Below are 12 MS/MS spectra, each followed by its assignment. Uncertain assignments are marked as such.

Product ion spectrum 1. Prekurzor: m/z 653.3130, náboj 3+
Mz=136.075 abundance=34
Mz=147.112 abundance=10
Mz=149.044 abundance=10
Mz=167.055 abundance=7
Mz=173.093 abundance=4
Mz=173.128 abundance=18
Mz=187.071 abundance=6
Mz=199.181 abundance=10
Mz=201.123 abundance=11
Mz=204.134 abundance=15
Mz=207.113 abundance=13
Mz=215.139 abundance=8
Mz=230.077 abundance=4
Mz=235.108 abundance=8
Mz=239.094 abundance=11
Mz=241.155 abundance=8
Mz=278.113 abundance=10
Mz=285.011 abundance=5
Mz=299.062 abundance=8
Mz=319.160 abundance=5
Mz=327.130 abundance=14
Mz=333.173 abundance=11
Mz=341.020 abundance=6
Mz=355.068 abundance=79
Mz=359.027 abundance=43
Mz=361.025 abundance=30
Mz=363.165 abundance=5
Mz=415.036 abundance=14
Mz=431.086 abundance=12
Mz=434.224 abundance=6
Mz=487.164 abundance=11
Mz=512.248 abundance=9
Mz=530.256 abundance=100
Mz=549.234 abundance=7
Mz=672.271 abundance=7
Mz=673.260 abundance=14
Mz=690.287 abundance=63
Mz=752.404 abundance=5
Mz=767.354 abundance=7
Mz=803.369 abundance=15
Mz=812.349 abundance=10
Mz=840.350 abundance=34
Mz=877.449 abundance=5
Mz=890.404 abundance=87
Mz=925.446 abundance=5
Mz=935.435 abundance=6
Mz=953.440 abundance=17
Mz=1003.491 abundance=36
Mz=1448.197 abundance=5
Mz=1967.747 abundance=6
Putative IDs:
- YAQGEYAGIISIC[+57.0215]PNDGK at M+2: 0.99
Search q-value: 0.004
Measured neutral mass: 1956.917 Da (M+2 peak)
Ion assignments: Imm-Y 136.075 | y1+ 147.112 | internal IS-CO 173.128 | internal GE 187.071 | internal IS 201.123 | y2+ 204.134 | a2+ 207.113 | internal ND 230.077 | b2+ 235.108 | y3+ 319.160 | internal PND 327.130 | b3+ 363.165 | y5-H2O+ 512.248 | y5+ 530.256 | b5+ 549.234 | y6-H2O+ 672.271 | y6-NH3+ 673.260 | y6+ 690.287 | y7+ 803.369 | b8+ 840.350 | y8+ 890.404 | a9+ 925.446 | b9-H2O+ 935.435 | b9+ 953.440 | y9+ 1003.491

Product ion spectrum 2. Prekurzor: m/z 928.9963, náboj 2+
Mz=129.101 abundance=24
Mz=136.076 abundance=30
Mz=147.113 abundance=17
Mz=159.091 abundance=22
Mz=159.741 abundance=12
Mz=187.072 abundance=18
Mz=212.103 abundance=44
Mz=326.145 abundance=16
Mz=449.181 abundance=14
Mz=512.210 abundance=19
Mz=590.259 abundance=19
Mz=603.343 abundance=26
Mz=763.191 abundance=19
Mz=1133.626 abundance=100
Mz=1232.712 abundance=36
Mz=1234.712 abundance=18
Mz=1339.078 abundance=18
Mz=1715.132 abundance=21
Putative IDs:
- PNNADLVFNLGVLSANAK: 0.90
Precursor mass error: -0.6 ppm
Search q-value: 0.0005
Measured neutral mass: 1855.978 Da
Ion assignments: y1-H2O+ 129.101 | y1+ 147.113 | internal AD 187.072 | b2+ 212.103 | b3+ 326.145 | b5+ 512.210 | y6+ 603.343 | y11+ 1133.626

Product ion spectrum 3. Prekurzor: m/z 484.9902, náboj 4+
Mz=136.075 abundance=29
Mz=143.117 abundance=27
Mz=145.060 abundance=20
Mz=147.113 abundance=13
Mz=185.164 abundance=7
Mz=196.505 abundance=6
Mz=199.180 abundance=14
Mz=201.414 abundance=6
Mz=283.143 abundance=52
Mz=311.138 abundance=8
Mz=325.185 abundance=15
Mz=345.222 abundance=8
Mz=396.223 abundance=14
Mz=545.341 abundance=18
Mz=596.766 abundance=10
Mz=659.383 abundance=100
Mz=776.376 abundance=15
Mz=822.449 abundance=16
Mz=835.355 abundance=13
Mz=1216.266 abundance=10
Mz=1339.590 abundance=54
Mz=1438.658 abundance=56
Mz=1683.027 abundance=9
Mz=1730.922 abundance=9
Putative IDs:
- SGAGIIVFNDKN[+0.9840]GYHSEK: 0.80
Measured neutral mass: 1935.932 Da
Ion assignments: Imm-Y 136.075 | b2+ 145.060 | y1+ 147.113 | y10++ 596.766 | y13++ 776.376 | y7+ 835.355 | y11+ 1339.590 | y12+ 1438.658

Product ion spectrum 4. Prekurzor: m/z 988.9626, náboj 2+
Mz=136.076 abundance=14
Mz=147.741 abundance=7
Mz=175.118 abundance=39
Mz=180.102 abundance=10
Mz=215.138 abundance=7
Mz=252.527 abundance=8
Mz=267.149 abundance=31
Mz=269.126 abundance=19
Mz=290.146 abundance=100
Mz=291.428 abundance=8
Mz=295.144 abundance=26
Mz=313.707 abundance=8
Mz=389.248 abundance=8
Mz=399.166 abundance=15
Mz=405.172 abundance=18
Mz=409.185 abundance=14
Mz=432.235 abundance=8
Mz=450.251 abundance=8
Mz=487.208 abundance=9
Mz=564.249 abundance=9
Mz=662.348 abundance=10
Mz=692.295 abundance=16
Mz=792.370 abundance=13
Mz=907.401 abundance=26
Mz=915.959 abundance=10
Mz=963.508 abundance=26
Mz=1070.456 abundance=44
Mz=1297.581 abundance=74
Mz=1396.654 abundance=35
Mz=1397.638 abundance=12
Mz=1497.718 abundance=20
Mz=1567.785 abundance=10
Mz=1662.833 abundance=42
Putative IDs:
- FFNATVNLYNTTWN[+0.9840]DR: 0.99
Precursor mass error: +2.1 ppm
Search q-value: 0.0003
Measured neutral mass: 1975.911 Da
Ion assignments: Imm-Y 136.076 | y1+ 175.118 | a2+ 267.149 | y2+ 290.146 | b2+ 295.144 | y3+ 405.172 | b3+ 409.185 | b5-NH3+ 564.249 | y5+ 692.295 | y7+ 907.401 | y8+ 1070.456 | y10+ 1297.581 | y11+ 1396.654 | y12+ 1497.718

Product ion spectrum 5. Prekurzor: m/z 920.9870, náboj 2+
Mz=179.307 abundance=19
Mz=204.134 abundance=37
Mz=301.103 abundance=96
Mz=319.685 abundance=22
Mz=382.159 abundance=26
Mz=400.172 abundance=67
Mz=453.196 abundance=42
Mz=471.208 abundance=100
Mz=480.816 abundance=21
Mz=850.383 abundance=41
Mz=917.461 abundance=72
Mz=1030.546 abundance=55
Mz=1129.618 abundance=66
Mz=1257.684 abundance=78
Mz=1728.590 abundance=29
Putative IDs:
- [+42.0106]-EEVALQVINGATGEALGK: 0.35
Measured neutral mass: 1839.959 Da
Ion assignments: y2+ 204.134 | b2+ 301.103 | b3-H2O+ 382.159 | b3+ 400.172 | b4-H2O+ 453.196 | b4+ 471.208 | y10+ 917.461 | y11+ 1030.546 | y12+ 1129.618 | y13+ 1257.684

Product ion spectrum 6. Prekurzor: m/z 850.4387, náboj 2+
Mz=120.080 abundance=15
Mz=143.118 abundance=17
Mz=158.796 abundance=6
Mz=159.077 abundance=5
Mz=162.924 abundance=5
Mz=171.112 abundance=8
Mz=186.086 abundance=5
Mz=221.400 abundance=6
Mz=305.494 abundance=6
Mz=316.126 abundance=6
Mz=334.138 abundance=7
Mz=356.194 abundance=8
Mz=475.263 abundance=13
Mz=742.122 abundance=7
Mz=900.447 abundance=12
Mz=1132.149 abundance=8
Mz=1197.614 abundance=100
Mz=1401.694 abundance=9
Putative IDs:
- GIQGFPTVFFTSAEAK: 0.90
Precursor mass error: +0.7 ppm
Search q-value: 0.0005
Measured neutral mass: 1698.863 Da
Ion assignments: Imm-F 120.080 | a2+ 143.118 | internal SA 159.077 | b2+ 171.112 | internal QG 186.086 | b4+ 356.194 | y8+ 900.447 | y11+ 1197.614 | y13+ 1401.694

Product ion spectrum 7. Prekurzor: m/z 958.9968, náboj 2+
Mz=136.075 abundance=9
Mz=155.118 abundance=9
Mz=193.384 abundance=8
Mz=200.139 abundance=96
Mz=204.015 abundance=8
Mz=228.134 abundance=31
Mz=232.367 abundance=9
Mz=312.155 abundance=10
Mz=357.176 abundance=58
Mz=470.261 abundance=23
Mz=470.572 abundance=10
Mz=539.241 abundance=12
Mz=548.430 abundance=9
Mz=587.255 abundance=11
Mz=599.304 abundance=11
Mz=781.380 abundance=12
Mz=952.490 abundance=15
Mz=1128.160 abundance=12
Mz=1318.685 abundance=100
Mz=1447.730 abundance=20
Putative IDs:
- [+57.0215]-AVELEPLVVEELGDYGK: 0.40
Measured neutral mass: 1915.979 Da
Ion assignments: Imm-Y 136.075 | a2+ 200.139 | b2+ 228.134 | b3+ 357.176 | b4+ 470.261 | y5+ 539.241 | b5+ 599.304 | y7+ 781.380 | y12+ 1318.685 | y13+ 1447.730

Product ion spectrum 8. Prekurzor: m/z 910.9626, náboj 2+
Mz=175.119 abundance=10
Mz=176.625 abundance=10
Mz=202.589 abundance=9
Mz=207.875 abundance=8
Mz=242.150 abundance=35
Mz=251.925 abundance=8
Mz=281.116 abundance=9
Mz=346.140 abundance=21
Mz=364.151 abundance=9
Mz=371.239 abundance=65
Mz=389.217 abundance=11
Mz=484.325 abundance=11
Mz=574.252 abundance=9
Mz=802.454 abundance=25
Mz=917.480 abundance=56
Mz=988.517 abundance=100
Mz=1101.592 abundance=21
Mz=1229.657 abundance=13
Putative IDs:
- ESFLDQLAN[+0.9840]GNFIPVR: 0.99
Precursor mass error: +0.1 ppm
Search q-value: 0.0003
Measured neutral mass: 1819.911 Da
Ion assignments: y1+ 175.119 | internal QL 242.150 | b3-H2O+ 346.140 | b3+ 364.151 | y3+ 371.239 | y4+ 484.325 | b5-H2O+ 574.252 | y7+ 802.454 | y8+ 917.480 | y9+ 988.517 | y10+ 1101.592 | y11+ 1229.657

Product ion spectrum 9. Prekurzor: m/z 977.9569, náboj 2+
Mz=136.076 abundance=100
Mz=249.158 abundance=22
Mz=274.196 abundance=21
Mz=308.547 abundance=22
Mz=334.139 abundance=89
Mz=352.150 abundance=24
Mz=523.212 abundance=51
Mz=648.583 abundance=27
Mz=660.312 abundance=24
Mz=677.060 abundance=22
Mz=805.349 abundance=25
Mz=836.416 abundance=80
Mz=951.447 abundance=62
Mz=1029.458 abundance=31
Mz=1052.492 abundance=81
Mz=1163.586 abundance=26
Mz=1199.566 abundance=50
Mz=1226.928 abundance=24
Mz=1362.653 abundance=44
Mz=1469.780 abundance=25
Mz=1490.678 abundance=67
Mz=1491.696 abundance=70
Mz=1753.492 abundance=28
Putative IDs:
- TSYLGAYFTN[+0.9840]GLFQDEK: 0.90
Precursor mass error: -0.2 ppm
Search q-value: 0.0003
Measured neutral mass: 1953.899 Da
Ion assignments: Imm-Y 136.076 | b3-H2O+ 334.139 | b3+ 352.150 | y7+ 836.416 | y8+ 951.447 | y9+ 1052.492 | y10+ 1199.566 | y13+ 1490.678

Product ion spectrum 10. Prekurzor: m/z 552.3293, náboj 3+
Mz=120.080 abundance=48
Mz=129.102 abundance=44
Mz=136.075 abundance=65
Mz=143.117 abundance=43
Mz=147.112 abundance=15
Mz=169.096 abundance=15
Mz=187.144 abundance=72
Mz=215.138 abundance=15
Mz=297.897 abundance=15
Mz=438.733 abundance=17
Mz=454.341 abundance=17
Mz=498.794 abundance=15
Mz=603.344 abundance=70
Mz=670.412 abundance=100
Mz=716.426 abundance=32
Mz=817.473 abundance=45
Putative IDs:
- KVILSEPATITNAAVK: 0.90
Precursor mass error: -0.3 ppm
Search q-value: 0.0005
Measured neutral mass: 1653.966 Da
Ion assignments: y1-H2O+ 129.102 | y1+ 147.112 | internal PA 169.096 | internal TI-CO 187.144 | internal TI 215.138 | b4+ 454.341 | y6+ 603.344 | b6+ 670.412 | y7+ 716.426 | y8+ 817.473

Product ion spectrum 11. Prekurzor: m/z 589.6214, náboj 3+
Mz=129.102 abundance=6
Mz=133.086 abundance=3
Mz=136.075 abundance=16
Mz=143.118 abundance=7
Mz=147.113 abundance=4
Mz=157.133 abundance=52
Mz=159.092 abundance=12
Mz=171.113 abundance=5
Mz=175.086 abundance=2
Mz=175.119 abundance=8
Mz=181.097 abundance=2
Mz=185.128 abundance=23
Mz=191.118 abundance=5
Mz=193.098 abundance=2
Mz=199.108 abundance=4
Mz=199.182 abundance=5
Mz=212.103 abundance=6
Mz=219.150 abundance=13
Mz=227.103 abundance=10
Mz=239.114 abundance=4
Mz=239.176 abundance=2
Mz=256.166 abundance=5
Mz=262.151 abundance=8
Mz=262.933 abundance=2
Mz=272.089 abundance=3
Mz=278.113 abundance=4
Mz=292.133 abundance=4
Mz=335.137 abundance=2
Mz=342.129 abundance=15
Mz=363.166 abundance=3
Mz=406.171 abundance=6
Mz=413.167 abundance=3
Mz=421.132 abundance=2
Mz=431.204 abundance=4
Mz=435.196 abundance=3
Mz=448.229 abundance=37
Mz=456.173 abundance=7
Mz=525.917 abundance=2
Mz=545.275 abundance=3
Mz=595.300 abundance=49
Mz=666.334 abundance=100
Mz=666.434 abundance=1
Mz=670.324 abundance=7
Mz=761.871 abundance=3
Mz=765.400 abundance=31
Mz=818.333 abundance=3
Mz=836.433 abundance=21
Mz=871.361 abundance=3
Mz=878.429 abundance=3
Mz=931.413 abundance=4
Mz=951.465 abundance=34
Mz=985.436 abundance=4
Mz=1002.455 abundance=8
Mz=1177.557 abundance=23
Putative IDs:
- AIAGYNPEDAVAFWSR: 0.99
Precursor mass error: -0.0 ppm
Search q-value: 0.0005
Measured neutral mass: 1765.842 Da
Ion assignments: Imm-Y 136.075 | internal AV-CO 143.118 | a2+ 157.133 | Imm-W 159.092 | internal AV 171.113 | y1+ 175.119 | b2+ 185.128 | internal PE-CO 199.108 | internal NP 212.103 | internal PE 227.103 | b3+ 256.166 | y2+ 262.151 | internal YN 278.113 | internal GYN 335.137 | internal PED 342.129 | internal AGYN 406.171 | internal PEDA 413.167 | y3-NH3+ 431.204 | y3+ 448.229 | internal NPED 456.173 | y4+ 595.300 | y5+ 666.334 | b7-NH3+ 670.324 | y6+ 765.400 | y7+ 836.433 | b9+ 931.413 | y8+ 951.465 | b10-NH3+ 985.436 | b10+ 1002.455 | y10+ 1177.557

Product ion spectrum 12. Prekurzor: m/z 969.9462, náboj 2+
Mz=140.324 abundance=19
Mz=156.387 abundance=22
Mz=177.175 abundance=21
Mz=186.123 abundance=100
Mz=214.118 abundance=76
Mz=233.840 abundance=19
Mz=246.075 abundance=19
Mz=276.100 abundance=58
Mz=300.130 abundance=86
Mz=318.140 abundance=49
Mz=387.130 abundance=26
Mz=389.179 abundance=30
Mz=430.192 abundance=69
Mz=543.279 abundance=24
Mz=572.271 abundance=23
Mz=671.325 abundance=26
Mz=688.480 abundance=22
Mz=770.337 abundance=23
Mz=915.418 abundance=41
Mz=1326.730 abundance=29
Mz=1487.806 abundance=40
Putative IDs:
- NVTDLQNFLTEM[+15.9949]QAQGN: 0.90
Precursor mass error: -0.5 ppm
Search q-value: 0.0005
Measured neutral mass: 1937.878 Da
Ion assignments: a2+ 186.123 | b2+ 214.118 | internal M[+15.9949]Q 276.100 | y3-H2O+ 300.130 | y3+ 318.140 | y4+ 389.179 | b4+ 430.192 | b5+ 543.279 | b6+ 671.325 | b8-NH3+ 915.418

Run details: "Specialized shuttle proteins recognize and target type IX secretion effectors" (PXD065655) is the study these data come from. Sample species: Flavobacterium johnsoniae. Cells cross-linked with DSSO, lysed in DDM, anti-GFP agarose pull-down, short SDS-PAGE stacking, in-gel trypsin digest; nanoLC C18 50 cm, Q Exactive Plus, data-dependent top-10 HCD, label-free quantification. The sample was digested using trypsin. The instrument used was Q Exactive Plus. Processing: isotope clusters collapsed and converted to charge 1; other peaks left as measured.